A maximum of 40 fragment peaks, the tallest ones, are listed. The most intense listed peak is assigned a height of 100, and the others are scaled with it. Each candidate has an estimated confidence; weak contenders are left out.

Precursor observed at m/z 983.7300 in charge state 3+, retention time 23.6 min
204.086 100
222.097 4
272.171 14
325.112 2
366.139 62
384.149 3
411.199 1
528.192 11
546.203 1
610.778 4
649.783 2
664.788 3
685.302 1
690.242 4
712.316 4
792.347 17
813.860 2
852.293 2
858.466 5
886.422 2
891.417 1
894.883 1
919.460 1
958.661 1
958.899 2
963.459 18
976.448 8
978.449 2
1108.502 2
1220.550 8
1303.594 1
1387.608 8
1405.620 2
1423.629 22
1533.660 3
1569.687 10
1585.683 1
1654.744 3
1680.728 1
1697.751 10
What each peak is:
- 792.347: y6
- 891.417: y7 +V
- 978.449: y8 +S
- 886.422: b8
- 411.199: b4-H2O
- 204.086: oxonium HexNAc
- 366.139: oxonium HexHexNAc
- 528.192: oxonium Hex2HexNAc
- 610.778: Y0++
- 712.316: Y1++
- 813.860: Y2++
- 894.883: Y3++
- 1220.550: Y0
- 1423.629: Y1
- 1569.687: Y1+Fuc
Best candidate: N[Glycan:HexNAc3Hex6Fuc1]QSVPLSC[Carbamidomethyl]C[Carbamidomethyl]R via the M+1 peak 90%
Calculated monoisotopic mass: 2947.1567 Da | Observed mass: 2948.168 Da (M+1 peak)

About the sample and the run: Organism(s): Homo sapiens. Sample details: strain: HEK293T; material: TRIM72-bound microvesicle fraction (size exclusion chromatography); genotype: overexpression of 2xStrep-tagged human TRIM72; time: 48 h after transfection; extract: streptactin affinity purification and size exclusion fraction, FASP digest. Proteins were digested with trypsin. Mass spectrometer: Q Exactive. Fragmentation method: HCD.